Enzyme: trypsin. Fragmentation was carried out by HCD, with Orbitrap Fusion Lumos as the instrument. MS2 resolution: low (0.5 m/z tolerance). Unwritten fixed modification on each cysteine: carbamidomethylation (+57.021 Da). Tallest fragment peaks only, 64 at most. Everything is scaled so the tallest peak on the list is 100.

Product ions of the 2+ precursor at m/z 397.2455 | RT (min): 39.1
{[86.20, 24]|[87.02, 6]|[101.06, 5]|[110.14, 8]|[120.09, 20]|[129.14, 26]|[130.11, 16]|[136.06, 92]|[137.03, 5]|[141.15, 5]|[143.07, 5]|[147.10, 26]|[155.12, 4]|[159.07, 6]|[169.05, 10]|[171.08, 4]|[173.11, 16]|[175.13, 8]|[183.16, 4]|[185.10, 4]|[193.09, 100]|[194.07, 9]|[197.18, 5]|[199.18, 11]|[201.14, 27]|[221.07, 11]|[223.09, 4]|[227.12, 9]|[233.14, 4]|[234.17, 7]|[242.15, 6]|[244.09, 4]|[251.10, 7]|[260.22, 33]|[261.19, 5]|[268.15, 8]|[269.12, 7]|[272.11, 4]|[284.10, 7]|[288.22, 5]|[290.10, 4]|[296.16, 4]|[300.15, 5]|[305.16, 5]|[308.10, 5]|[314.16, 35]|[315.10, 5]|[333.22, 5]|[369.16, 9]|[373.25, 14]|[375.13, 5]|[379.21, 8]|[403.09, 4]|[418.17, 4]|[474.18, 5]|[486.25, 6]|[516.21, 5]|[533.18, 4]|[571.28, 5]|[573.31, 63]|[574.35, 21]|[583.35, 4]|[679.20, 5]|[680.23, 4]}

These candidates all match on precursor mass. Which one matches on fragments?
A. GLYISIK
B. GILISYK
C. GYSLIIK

It is C, GYSLIIK.

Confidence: 99%
Ions assigned:
193.09	a2
136.06	imm. Y
573.31	y5
260.22	y2
147.10	y1
129.14	y1-18
86.20	imm. L/I
574.35	y5 13C
373.25	y3
221.07	b2
242.15	y2-18
486.25	y4
516.21	b5-18
308.10	b3
403.09	b4-18
290.10	b3-18